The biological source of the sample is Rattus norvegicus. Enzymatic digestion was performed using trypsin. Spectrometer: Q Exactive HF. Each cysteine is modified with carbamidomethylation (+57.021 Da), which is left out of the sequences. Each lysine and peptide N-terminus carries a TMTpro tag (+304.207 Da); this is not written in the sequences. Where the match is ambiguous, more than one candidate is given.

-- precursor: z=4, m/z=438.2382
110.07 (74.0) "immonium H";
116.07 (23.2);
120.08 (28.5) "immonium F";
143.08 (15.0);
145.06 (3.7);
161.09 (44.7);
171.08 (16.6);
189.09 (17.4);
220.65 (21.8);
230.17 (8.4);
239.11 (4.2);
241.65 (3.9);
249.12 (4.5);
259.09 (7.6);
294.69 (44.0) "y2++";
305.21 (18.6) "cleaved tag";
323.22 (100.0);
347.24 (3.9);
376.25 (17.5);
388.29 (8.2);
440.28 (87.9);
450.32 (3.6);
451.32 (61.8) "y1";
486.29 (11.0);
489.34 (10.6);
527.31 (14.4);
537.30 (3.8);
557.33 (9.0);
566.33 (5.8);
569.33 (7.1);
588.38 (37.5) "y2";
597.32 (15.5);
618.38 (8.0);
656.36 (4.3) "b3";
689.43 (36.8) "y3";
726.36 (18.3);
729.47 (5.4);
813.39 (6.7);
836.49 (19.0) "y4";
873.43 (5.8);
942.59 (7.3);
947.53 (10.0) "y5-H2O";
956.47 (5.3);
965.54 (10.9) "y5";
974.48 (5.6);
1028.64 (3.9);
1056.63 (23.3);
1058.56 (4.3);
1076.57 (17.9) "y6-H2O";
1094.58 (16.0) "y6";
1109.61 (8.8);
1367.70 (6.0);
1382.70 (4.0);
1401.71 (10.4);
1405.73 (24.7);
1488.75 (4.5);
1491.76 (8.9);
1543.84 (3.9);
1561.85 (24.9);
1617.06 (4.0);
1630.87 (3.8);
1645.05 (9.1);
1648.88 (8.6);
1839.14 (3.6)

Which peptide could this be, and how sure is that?
1. TSYEEFTHK, 99%

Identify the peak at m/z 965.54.
Assignment for m/z 965.54: y5, i.e. the last 5 residues (EFTHK), charge 1+.